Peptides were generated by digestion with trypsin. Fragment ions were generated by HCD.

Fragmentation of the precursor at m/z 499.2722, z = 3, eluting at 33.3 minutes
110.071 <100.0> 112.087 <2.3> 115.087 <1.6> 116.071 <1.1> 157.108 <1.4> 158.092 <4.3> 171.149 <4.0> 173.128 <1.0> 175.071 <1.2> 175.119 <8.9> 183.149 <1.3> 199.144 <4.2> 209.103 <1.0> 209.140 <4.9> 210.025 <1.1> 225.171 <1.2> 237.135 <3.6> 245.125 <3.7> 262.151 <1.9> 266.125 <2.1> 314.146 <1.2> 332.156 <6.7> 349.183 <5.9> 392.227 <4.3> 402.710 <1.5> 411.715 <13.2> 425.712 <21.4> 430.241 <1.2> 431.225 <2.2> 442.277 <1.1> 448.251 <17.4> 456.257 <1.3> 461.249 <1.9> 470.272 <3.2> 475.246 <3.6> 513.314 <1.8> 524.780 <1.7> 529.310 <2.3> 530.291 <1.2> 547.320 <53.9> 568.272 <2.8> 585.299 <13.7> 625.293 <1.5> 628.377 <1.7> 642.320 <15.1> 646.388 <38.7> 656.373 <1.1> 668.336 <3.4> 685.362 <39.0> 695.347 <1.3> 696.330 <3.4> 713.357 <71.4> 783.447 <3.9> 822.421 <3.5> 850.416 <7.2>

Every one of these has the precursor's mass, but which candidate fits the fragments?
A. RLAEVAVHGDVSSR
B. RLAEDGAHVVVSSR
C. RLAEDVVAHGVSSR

B
b and y ion matches: 6 for A, 17 for B and 12 for C.

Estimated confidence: almost certain, 99%
Peak assignments:
y1 175.12
y2 262.15
y3 349.18
y4 448.25
y5 547.32
y6 646.39
y7 783.45
y7^2 392.23
y9^2 456.26
b4 470.27
b5 585.30
b6 642.32
b7 713.36
b8 850.42
b8^2 425.71
b9^2 475.25
b10^2 524.78
y1-18 157.11
y1-17 158.09
y2-17 245.13
y3-17 332.16
y4-18 430.24
y4-17 431.23
y5-18 529.31
y5-17 530.29
y6-18 628.38
b5-17 568.27
b6-17 625.29
b7-18 695.35
b7-17 696.33
a4 442.28
a7 685.36
a8 822.42
int. VV-28 171.15
int. SS 175.07
int. VV 199.14
int. AH 209.10
int. HV-28 209.14
int. HV 237.14
int. GAH 266.13
imm. H 110.07
imm. R-17 112.09